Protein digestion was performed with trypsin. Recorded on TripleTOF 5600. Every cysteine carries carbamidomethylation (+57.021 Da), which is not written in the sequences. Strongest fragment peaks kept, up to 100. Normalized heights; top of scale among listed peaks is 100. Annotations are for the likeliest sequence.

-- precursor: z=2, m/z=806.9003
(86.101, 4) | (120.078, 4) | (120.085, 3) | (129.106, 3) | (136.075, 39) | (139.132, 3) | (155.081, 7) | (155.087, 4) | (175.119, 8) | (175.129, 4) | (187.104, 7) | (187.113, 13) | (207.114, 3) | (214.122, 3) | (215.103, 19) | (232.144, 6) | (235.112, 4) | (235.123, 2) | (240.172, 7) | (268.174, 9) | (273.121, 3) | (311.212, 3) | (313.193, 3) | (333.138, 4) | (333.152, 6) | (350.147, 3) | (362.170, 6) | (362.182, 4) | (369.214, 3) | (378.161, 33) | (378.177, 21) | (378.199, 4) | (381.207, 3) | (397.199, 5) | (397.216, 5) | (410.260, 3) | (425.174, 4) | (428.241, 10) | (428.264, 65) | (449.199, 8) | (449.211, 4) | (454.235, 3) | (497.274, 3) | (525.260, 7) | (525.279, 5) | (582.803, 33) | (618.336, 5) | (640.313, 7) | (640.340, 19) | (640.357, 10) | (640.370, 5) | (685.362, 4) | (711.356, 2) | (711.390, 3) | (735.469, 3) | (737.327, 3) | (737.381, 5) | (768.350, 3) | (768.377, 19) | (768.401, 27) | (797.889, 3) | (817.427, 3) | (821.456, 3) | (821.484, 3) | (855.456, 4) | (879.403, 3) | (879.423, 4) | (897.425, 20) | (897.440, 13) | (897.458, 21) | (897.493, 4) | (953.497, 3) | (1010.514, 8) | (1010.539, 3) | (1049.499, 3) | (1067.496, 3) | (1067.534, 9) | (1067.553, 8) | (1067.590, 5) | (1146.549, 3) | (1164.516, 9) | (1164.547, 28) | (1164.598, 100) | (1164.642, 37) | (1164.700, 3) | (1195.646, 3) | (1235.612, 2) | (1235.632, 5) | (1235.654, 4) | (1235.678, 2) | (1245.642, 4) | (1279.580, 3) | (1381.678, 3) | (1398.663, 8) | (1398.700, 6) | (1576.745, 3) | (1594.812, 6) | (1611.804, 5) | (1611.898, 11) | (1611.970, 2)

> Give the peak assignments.
175.119 y_1; 232.144 y_2; 428.264 y_4; 640.340 y_6; 711.390 y_7; 768.401 y_8; 897.440 y_9; 1010.539 y_10; 1067.553 y_11; 1164.598 y_12; 582.803 y_12^2+; 1235.632 y_13; 1398.700 y_14; 215.103 b_2; 378.161 b_3; 449.199 b_4; 1381.678 b_14; 525.279 y_5-H2O; 879.423 y_9-H2O; 187.104 a_2; 797.889 prec-H2O^2+; 155.081 internal PG; 136.075 Y immonium

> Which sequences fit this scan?
1. DVYAPGIEGAPDPVGR - 0.99